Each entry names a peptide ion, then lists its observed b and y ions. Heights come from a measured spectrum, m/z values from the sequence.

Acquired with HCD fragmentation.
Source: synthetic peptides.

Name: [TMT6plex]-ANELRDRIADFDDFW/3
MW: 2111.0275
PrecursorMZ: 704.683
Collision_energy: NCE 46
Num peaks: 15
205.097 46 y1
301.207 34 b1
352.166 9 y2
407.243 9 b5²⁺
415.250 54 b2
464.756 28 b6²⁺
542.807 11 b7²⁺
544.293 100 b3
634.867 14 b9²⁺
657.377 17 b4
692.381 22 b10²⁺
765.915 7 b11²⁺
823.428 30 b12²⁺
880.942 5 b13²⁺
928.505 8 b6

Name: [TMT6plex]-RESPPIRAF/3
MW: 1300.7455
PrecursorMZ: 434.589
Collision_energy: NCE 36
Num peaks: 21
166.086 17 y1
193.639 20 b1²⁺
237.123 5 y2
258.161 19 b2²⁺
301.677 30 b3²⁺
302.184 9 y5²⁺
350.203 17 b4²⁺
350.711 11 y6²⁺
393.224 7 y3
394.227 1 y7²⁺
398.729 44 b5²⁺
455.271 23 b6²⁺
506.309 16 y4
515.314 3 b2
533.322 2 b7²⁺
602.346 6 b3
603.361 100 y5
700.414 41 y6
787.446 12 y7
909.536 2 b6
916.489 5 y8

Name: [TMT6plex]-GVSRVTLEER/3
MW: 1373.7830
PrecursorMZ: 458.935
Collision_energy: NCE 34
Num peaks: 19
175.119 39 y1
273.648 2 y4²⁺
287.192 2 b1
304.162 62 y2
315.200 24 b4²⁺
364.734 2 b5²⁺
386.260 12 b2
415.258 8 b6²⁺
433.204 11 y3
451.756 2 y7²⁺
471.800 14 b7²⁺
473.292 7 b3
495.272 2 y8²⁺
536.322 100 b8²⁺
544.807 2 y9²⁺
546.288 15 y4
600.843 45 b9²⁺
647.336 21 y5
746.404 11 y6

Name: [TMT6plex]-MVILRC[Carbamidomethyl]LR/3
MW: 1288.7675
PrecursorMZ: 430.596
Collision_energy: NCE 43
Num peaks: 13
175.119 55 y1
288.203 12 y2
302.671 2 y4²⁺
359.213 3 y5²⁺
361.211 94 b1
415.755 5 y6²⁺
421.778 17 b5²⁺
448.234 27 y3
460.279 100 b2
465.289 11 y7²⁺
501.793 3 b6²⁺
573.363 26 b3
686.447 4 b4

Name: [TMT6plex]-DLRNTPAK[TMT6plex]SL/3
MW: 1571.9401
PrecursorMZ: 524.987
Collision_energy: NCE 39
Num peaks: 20
132.102 4 y1
219.134 9 y2
307.695 40 b3²⁺
345.197 100 b1
364.716 19 b4²⁺
372.744 22 y5²⁺
415.240 10 b5²⁺
423.268 1 y6²⁺
458.281 16 b2
499.285 3 b7²⁺
558.340 13 y8²⁺
576.392 13 y3
614.382 4 b3
614.882 66 y9²⁺
647.429 11 y4
677.914 1 b8²⁺
744.482 29 y5
845.529 3 y6
959.572 4 y7
997.563 2 b7

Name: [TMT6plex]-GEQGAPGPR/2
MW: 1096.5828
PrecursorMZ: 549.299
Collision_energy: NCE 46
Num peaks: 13
175.119 26 y1
272.172 9 y2
287.192 18 b1
329.193 9 y3
416.234 33 b2
426.246 37 y4
497.283 11 y5
544.293 40 b3
554.305 12 y6
601.314 100 b4
672.351 59 b5
682.363 23 y7
826.426 9 b7

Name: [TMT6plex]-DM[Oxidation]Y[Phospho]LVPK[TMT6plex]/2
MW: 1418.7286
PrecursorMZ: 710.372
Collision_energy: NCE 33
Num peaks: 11
345.197 29 b1
376.276 7 y1
473.328 100 y2
492.233 3 b2
572.397 10 y3
685.481 4 y4
735.262 3 b3
848.346 8 b4
928.511 3 y5
947.415 21 b5
1075.546 3 y6

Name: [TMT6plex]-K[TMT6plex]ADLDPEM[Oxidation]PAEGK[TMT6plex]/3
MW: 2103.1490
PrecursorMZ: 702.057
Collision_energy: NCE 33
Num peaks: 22
365.718 8 y5²⁺
376.276 2 y1
387.250 17 b3²⁺
433.297 13 y2
439.236 2 y6²⁺
443.792 3 b4²⁺
501.305 100 b5²⁺
549.832 3 b6²⁺
552.284 3 y8²⁺
562.340 11 y3
587.428 2 b1
614.353 25 b7²⁺
633.377 8 y4
687.871 16 b8²⁺
730.430 37 y5
773.492 4 b3
877.465 2 y6
886.576 2 b4
1001.603 19 b5
1103.560 5 y8
1227.698 4 b7
1374.734 1 b8

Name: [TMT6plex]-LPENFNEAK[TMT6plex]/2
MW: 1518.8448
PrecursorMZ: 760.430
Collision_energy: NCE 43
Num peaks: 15
343.254 100 b1
376.276 51 y1
440.307 5 b2
447.313 53 y2
569.350 13 b3
576.355 22 y3
683.393 12 b4
690.398 24 y4
830.461 4 b5
837.467 13 y5
944.504 5 b6
951.510 15 y6
1073.547 5 b7
1080.552 4 y7
1177.605 28 y8

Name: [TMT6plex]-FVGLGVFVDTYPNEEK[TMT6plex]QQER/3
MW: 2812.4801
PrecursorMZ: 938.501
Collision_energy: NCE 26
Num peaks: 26
175.119 10 y1
377.239 15 b1
459.272 16 y5²⁺
476.307 17 b2
523.793 15 y6²⁺
533.328 4 b3
646.413 12 b4
693.862 32 y9²⁺
703.434 7 b5
775.394 10 y10²⁺
802.502 18 b6
825.918 100 y11²⁺
883.431 9 y12²⁺
917.537 6 y5
949.571 9 b7
1006.500 11 y14²⁺
1048.639 4 b8
1084.545 7 y16²⁺
1127.612 3 b16²⁺
1141.087 4 y17²⁺
1163.666 25 b9
1169.597 14 y18²⁺
1219.132 10 y19²⁺
1320.192 9 b19²⁺
1386.718 11 y9
1427.777 3 b11

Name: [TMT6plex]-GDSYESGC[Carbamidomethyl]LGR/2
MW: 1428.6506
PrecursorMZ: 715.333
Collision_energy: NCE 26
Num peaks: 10
175.119 43 y1
232.140 9 y2
287.192 13 b1
345.224 8 y3
402.219 100 b2
489.251 16 b3
505.255 3 y4
562.277 11 y5
649.309 61 y6
652.314 24 b4

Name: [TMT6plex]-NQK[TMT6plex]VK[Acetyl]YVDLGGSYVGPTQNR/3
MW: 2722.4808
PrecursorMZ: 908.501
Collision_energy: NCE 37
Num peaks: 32
175.119 19 y1
289.162 3 y2
344.213 12 b1
415.268 18 b3²⁺
417.220 3 y3
464.803 19 b4²⁺
472.272 6 b2
549.855 73 b5²⁺
615.321 11 y5
631.387 52 b6²⁺
672.342 33 y6
680.921 23 b7²⁺
738.435 100 b8²⁺
771.411 13 y7
794.977 10 b9²⁺
823.488 12 b10²⁺
829.530 5 b3
851.998 8 b11²⁺
895.514 12 b12²⁺
928.598 4 b4
934.474 7 y8
977.046 4 b13²⁺
1021.506 5 y9
1078.528 9 y10
1098.703 5 b5
1135.549 29 y11
1248.633 26 y12
1261.767 3 b6
1275.192 4 b19²⁺
1363.660 15 y13
1462.729 5 y14
1625.792 4 y15

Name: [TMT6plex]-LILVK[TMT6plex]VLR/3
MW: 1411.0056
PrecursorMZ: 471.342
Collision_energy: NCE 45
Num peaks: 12
175.119 100 y1
288.203 10 y2
343.254 57 b1
387.271 7 y3
456.338 58 b2
513.378 44 b5²⁺
535.387 6 y7²⁺
569.422 44 b3
668.491 20 b4
843.598 6 y5
956.682 9 y6
1069.766 6 y7

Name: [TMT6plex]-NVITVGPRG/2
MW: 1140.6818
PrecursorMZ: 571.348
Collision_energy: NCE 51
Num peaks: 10
329.193 7 y3
344.213 100 b1
386.215 15 y4
443.282 93 b2
485.283 10 y5
556.366 50 b3
586.331 9 y6
657.413 33 b4
699.415 8 y7
798.483 8 y8